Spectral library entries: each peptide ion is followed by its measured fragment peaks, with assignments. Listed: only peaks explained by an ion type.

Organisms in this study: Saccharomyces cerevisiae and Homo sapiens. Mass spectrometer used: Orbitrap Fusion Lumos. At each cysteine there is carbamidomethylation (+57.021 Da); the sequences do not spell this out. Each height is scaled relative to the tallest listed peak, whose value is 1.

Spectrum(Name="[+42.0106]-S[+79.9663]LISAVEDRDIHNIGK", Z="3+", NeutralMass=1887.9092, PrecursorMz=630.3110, msms=[(727.373, 1.00, "y(13)²⁺"), (225.123, 0.48, "b(2)-H3PO4"), (783.914, 0.41, "y(14)²⁺"), (683.857, 0.15, "y(12)²⁺"), (648.339, 0.09, "y(11)²⁺"), (718.369, 0.08, "y(13)-H2O²⁺"), (597.652, 0.06, "p-H3PO4³⁺"), (338.207, 0.06, "b(3)-H3PO4"), (431.261, 0.06, "y(4)"), (775.404, 0.05, "y(14)-NH3²⁺"), (204.134, 0.04, "y(2)"), (598.804, 0.04, "y(10)²⁺"), (774.910, 0.04, "y(14)-H2O²⁺"), (317.218, 0.03, "y(3)"), (534.284, 0.03, "y(9)²⁺"), (425.239, 0.03, "b(4)-H3PO4"), (568.320, 0.03, "y(5)"), (681.403, 0.03, "y(6)")])
Posterior probability: 98%

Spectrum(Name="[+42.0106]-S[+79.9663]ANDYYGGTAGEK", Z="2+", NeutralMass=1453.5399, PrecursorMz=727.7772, msms=[(782.366, 1.00, "y(8)"), (412.146, 0.99, "b(4)-H3PO4"), (619.304, 0.87, "y(7)"), (945.429, 0.46, "y(9)"), (1060.455, 0.38, "y(10)"), (297.119, 0.34, "b(3)-H3PO4"), (183.076, 0.34, "b(2)-H3PO4"), (575.210, 0.20, "b(5)-H3PO4"), (1174.497, 0.20, "y(11)"), (129.102, 0.19, "y(1)-H2O"), (562.285, 0.15, "y(6)"), (333.176, 0.11, "y(3)"), (147.112, 0.09, "y(1)"), (136.075, 0.09, "imm(Y)"), (404.214, 0.09, "y(4)"), (359.155, 0.08, "TAGE internal"), (505.261, 0.06, "y(5)"), (1156.479, 0.06, "y(11)-H2O")])
Posterior probability: 99%